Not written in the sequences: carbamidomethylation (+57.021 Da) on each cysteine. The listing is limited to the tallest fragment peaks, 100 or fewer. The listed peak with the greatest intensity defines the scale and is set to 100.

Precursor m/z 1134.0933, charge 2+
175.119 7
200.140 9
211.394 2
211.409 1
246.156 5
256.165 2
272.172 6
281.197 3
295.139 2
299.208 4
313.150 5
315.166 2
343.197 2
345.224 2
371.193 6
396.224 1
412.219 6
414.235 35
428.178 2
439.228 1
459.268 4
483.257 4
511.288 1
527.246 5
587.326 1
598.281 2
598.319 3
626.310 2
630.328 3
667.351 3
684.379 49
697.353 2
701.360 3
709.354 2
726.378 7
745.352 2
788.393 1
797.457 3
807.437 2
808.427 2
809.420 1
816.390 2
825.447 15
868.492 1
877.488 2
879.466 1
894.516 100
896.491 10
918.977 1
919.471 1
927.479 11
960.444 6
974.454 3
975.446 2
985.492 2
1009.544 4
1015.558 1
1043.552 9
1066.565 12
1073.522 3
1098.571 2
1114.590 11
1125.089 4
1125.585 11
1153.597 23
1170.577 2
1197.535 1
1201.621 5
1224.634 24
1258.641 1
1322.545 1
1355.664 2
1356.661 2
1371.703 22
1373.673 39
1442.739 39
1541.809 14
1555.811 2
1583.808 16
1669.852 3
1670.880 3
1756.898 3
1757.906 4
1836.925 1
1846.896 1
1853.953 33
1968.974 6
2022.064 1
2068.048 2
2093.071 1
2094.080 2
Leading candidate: AKVDPSQVAFASGDPIPQNVAR
Reliability: 0.99
Next best: none found
Calculated mass: 2266.1706 Da | Cleavages seen: 21 of 21 | From protein: Sll1873 protein (sll1873, P74135) | Precursor neutral mass: 2266.172 Da
Labelled peaks: 175.119 is y1 | 200.140 is b2 | 246.156 is y2 | 281.197 is b3-H2O | 295.139 is internal PSQ-H2O | 299.208 is b3 | 313.150 is internal PSQ | 315.166 is internal SQV | 343.197 is internal KVD | 345.224 is y3 | 396.224 is b4-H2O | 412.219 is internal PSQV | 414.235 is b4 | 428.178 is internal DPSQ | 439.228 is internal PQNV | 459.268 is y4 | 483.257 is internal PSQVA | 511.288 is b5 | 587.326 is y5 | 598.319 is b6 | 630.328 is internal PSQVAF | 667.351 is y6-NH3 | 684.379 is y6 | 709.354 is b7-NH3 | 726.378 is b7 | 797.457 is y7 | 807.437 is b8-H2O | 808.427 is b8-NH3 | 825.447 is b8 | 868.492 is a9 | 877.488 is y8-NH3 | 894.516 is y8 | 896.491 is b9 | 927.479 is y18++ | 1009.544 is y9 | 1015.558 is a10 | 1043.552 is b10 | 1066.565 is y10 | 1098.571 is y21++ | 1114.590 is b11 | 1125.089 is parent-H2O++ | 1125.585 is parent-NH3++ | 1153.597 is y11 | 1201.621 is b12 | 1224.634 is y12 | 1258.641 is b13 | 1355.664 is b14-H2O | 1356.661 is b14-H2O 13C | 1371.703 is y13 | 1373.673 is b14 | 1442.739 is y14 | 1541.809 is y15 | 1555.811 is a16 | 1583.808 is b16 | 1669.852 is y16 | 1756.898 is y17 | 1757.906 is y17 13C | 1836.925 is y18-NH3 | 1853.953 is y18 | 1968.974 is y19 | 2068.048 is y20 | 2093.071 is b21 | 2094.080 is b21 13C

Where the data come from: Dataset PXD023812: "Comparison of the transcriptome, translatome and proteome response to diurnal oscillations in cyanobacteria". The sample was taken from Synechocystis sp. PCC 6803 substr. GT-I. Sample details: strain: PCC 6803 substrain GT-I; material: cells; medium: BG-11; setting: turbidostat photobioreactor, artificial day-night light regime, 7% CO2. Digestion of the proteins employed trypsin. How were the spectra acquired? On Q Exactive HF, using HCD.